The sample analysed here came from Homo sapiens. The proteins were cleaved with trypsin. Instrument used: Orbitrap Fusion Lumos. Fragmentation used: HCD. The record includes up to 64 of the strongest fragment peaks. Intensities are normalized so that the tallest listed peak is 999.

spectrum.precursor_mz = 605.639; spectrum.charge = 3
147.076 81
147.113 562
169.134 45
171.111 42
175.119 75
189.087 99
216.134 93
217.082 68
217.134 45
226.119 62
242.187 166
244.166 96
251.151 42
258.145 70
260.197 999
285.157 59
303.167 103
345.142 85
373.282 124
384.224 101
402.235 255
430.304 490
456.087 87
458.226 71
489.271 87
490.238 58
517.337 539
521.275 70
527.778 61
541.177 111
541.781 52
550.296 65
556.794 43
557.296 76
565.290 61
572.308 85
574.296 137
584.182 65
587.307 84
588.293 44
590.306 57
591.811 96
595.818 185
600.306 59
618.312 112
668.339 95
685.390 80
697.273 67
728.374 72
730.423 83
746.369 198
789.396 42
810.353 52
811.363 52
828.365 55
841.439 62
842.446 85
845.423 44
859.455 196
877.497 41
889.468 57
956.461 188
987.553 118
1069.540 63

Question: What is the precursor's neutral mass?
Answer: The neutral mass is 1813.895 Da, from (m/z − 1.00728) × 3.

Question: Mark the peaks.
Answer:
| m/z | ion |
|---|---|
| 147.076 | a2 |
| 147.113 | y1 |
| 171.111 | GI internal |
| 189.087 | SE-CO internal |
| 216.134 | SK internal |
| 217.082 | SE internal |
| 242.187 | y2-H2O |
| 258.145 | SGI internal |
| 260.197 | y2 |
| 285.157 | b3-H2O |
| 303.167 | b3 |
| 345.142 | SEQ internal |
| 373.282 | y3 |
| 384.224 | b4-H2O |
| 402.235 | b4 |
| 430.304 | y4 |
| 456.087 | C[Carbamidomethyl]C[Trioxidation]SG internal |
| 458.226 | SEQL internal |
| 489.271 | b5 |
| 517.337 | y5 |
| 565.290 | b10-H2O++ |
| 574.296 | b10++ |
| 590.306 | y10-H2O++ |
| 600.306 | b6-H2O |
| 618.312 | b6 |
| 668.339 | y6 |
| 746.369 | b7 |
| 810.353 | y7-H2O |
| 811.363 | y7-H2O isotope |
| 828.365 | y7 |
| 841.439 | b8-H2O |
| 859.455 | b8 |
| 956.461 | y8 |
| 987.553 | b9 |
| 1069.540 | y9 |

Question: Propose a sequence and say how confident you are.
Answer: SSKVSEQLKC[Carbamidomethyl]C[Trioxidation]SGILK
Chance of being right: 0.90

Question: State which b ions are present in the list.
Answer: b3, b4, b5, b6, b7, b8, b9 and b10.

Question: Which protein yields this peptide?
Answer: Bromodomain-containing protein 4 (BRD4, O60885), residues 347 to 362.

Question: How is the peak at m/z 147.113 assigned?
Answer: It is y1 at m/z 147.113: the last residue (K), charge 1+.

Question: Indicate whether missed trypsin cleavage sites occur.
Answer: 2: after K3 and K9.